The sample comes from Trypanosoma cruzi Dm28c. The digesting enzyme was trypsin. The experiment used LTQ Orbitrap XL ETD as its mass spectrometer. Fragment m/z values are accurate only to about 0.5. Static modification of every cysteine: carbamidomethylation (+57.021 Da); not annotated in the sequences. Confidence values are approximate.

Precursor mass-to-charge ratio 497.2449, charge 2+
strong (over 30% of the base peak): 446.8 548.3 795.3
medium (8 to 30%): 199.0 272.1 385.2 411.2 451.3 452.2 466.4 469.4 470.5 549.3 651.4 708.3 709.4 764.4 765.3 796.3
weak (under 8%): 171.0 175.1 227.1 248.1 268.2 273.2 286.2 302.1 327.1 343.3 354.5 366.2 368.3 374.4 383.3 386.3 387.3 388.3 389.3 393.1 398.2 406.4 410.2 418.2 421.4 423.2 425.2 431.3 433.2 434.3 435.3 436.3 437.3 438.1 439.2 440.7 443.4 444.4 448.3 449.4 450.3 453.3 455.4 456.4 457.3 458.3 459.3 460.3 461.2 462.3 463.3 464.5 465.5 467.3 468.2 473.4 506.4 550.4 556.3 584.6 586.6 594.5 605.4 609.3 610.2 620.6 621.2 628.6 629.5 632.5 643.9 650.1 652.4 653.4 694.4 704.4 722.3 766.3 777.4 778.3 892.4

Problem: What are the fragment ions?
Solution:
y1 +R	175.1
y2 +P	272.1
y3 +L	385.2
y4 +Y	548.3
y5 +C	708.3
y6 +S	795.3
y7 +P	892.4
y7++	446.8
b2 +TP	199.0
b3 +S	286.2
b6 +CYL	722.3
y6-H2O	777.4
b3-H2O	268.2
a2	171.0
y3 isotope	386.3
y4 isotope	549.3
y5 isotope	709.4
y6 isotope	796.3

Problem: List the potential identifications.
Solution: TPSCYLPR
Certainty: 0.99

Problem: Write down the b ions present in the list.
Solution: b2, b3 and b6.

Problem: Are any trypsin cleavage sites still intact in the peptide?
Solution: No site was missed.